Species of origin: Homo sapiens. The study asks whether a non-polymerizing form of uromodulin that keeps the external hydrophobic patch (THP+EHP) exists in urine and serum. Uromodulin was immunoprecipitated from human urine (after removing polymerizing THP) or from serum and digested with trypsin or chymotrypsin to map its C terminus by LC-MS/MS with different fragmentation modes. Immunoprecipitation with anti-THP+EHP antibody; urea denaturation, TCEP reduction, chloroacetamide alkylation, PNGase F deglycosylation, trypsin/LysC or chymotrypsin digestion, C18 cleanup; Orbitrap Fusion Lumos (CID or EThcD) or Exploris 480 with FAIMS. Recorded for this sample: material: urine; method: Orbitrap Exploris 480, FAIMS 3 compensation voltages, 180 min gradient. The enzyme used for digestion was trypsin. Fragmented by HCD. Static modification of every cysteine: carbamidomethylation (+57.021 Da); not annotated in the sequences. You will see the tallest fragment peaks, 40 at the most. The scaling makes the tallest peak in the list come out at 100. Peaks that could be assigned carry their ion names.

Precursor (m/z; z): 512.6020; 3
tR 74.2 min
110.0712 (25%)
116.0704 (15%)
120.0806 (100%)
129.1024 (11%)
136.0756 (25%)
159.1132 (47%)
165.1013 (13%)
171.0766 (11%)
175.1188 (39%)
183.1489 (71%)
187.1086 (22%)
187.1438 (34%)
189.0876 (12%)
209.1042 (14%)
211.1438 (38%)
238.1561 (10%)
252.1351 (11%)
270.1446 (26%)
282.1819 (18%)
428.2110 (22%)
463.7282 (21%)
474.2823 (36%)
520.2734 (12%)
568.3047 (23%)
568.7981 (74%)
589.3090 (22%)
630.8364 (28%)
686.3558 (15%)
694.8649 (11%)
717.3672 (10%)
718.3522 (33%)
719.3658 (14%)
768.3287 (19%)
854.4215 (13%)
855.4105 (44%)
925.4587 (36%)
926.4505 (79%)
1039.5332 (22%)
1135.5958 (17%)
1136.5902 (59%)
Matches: no peptide assigned